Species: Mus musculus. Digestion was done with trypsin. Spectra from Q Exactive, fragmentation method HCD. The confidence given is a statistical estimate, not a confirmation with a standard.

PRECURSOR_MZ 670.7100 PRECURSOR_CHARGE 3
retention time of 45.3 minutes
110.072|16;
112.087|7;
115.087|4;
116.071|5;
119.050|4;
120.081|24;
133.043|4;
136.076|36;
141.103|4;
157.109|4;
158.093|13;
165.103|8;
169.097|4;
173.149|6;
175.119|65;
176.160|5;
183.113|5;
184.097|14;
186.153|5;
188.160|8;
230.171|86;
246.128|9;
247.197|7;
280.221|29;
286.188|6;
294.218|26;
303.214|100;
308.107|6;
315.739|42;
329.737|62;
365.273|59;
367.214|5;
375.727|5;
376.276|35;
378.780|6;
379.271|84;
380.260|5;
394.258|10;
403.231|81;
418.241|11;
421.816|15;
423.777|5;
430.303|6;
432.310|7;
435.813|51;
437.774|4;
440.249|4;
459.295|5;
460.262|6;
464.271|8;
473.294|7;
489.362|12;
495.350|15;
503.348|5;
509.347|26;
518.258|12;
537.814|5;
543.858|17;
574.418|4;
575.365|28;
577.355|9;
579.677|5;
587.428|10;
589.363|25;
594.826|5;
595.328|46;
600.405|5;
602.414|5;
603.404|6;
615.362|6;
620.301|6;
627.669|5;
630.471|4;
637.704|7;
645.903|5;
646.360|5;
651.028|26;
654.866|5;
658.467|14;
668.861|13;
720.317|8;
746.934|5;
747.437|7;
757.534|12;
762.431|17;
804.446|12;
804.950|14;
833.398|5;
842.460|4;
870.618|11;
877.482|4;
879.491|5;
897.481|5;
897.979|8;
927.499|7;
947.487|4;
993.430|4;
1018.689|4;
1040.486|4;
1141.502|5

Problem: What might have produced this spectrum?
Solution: [+229.1629]-K[+229.1629]AVLFC[+57.0215]LSDDK[+100.0160]R, probable, 85%

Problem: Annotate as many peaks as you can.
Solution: {"112.087": "imm(R-NH3)", "120.081": "imm(F)", "133.043": "imm(C(cam))", "157.109": "y1-H2O", "158.093": "y1-NH3", "175.119": "y1", "230.171": "intact tag", "294.218": "b1(2+)", "329.737": "b2(2+)", "379.271": "b3(2+)", "403.231": "y2", "435.813": "b4(2+)", "509.347": "b5(2+)", "518.258": "y3", "587.428": "b1", "589.363": "b6(2+)", "630.471": "a2", "645.903": "b7(2+)", "658.467": "b2", "720.317": "y5", "746.934": "b9(2+)", "747.437": "b9(2+) M+1", "757.534": "b3", "804.446": "b10(2+)", "804.950": "b10(2+) M+1", "833.398": "y6", "870.618": "b4", "993.430": "y7"}

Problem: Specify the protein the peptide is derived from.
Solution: Cofilin-2 (Cfl2, P45591), residues 34 to 45.